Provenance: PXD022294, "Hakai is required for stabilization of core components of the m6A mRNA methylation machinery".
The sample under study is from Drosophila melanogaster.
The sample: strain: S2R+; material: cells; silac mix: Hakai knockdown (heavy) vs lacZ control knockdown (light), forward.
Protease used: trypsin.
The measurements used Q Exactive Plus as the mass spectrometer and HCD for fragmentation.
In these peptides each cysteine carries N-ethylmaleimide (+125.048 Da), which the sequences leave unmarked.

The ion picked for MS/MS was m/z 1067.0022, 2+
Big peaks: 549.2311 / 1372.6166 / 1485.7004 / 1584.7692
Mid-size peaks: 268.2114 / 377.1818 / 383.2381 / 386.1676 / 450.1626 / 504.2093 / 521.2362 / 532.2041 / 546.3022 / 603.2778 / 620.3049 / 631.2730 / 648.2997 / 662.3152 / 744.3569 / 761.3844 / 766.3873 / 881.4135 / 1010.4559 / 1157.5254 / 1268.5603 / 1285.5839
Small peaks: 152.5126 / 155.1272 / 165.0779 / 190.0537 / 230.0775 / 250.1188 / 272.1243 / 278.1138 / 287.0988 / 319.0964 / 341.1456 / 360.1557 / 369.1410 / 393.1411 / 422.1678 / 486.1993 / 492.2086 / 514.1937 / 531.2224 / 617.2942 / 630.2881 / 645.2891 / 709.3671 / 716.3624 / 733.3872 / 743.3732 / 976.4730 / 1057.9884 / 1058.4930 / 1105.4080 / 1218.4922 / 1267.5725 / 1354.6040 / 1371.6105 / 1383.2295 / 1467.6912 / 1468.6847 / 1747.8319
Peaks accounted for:
- 155.13: y1 +K(+8.01)
- 268.21: y2 +L
- 383.24: y3 +D
- 546.30: y4 +Y
- 709.37: y5 +Y
- 766.39: y6 +G
- 881.41: y7 +D
- 1010.46: y8 +E
- 1157.53: y9 +F
- 1285.58: y10 +Q
- 1372.62: y11 +S
- 1485.70: y12 +L
- 1584.77: y13 +V
- 1747.83: y14 +Y
- 272.12: b3 +VGD
- 386.17: b4 +N
- 549.23: b5 +Y
- 648.30: b6 +V
- 761.38: b7 +L
- 976.47: b9 +SQ
- 1267.57: y10-H2O
- 1268.56: y10-NH3
- 1354.60: y11-H2O
- 1467.69: y12-H2O
- 1468.68: y12-NH3
- 369.14: b4-NH3
- 531.22: b5-H2O
- 532.20: b5-NH3
- 630.29: b6-H2O
- 631.27: b6-NH3
- 743.37: b7-H2O
- 744.36: b7-NH3
- 521.24: a5
- 620.30: a6
- 733.39: a7
- 1057.99: precursor-H2O^2
- 1058.49: precursor-NH3^2
- 230.08: internal DN
- 250.12: internal NY-CO
- 278.11: internal NY
- 287.10: internal GDN
- 377.18: internal NYV
- 393.14: internal DNY
- 450.16: internal GDNY
- 492.21: internal DNYV
Putative IDs: {"VGDNYVLSQFEDGYYDLK(+8.01)": 0.99}
PTMs: a heavy SILAC label on K18
Elemental formula: C91[13C]6H137N19[15N]2O33
Mass error: +3.2 ppm
Bonds covered: 15 of 17
Protein's organism: Drosophila melanogaster
Stretches of unproven order: V1-D3